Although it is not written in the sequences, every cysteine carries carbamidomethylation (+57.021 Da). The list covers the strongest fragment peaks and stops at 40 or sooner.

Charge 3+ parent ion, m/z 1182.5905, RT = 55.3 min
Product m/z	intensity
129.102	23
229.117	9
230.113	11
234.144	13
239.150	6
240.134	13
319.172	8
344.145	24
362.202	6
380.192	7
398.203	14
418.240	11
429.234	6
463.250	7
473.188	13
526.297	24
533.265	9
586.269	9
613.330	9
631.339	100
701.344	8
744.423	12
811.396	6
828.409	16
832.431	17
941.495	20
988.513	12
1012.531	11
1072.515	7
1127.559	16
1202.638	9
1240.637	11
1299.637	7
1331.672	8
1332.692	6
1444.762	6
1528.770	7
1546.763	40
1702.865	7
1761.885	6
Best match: IDDLEKNIADLM[+15.9949]TQAGVEELESENKIPATQKS
Est. probability: 98%
Next best: none close
Elemental formula: C149H249N39O58S
Mass error: +1.2 ppm
Explained intensity: 63%
Bond coverage: 16 of 31
Protein: Heat shock factor-binding protein 1 (HSBP1, O75506)
Position in protein: 45-76
Species: Homo sapiens
Measured neutral mass: 3544.750 Da
Annotated peaks: 631.34 y6 | 344.15 b3 | 526.30 int PATQK | 941.50 b8 | 828.41 b7 | 1127.56 b10 | 398.20 int PATQ | 473.19 int DDLE | 234.14 y2 | 744.42 y7 | 1012.53 b9 | 1240.64 b11 | 230.11 int TQ | 1202.64 y11 | 586.27 b5 | 613.33 y6-H2O | 229.12 b2 | 1331.67 y12 | 463.25 y4 | 1444.76 y13 | 362.20 y3

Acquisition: This sample is of Homo sapiens origin. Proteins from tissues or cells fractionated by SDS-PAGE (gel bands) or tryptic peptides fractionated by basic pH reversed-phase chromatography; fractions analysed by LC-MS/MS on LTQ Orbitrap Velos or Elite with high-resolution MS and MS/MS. Sample details: clinical group: histologically normal; time: fetal; material: heart; extract: basic reversed-phase peptide fractionation; method: basic reversed-phase fractionation, LTQ Orbitrap Elite; fraction: 07. Fragmentation was carried out by HCD.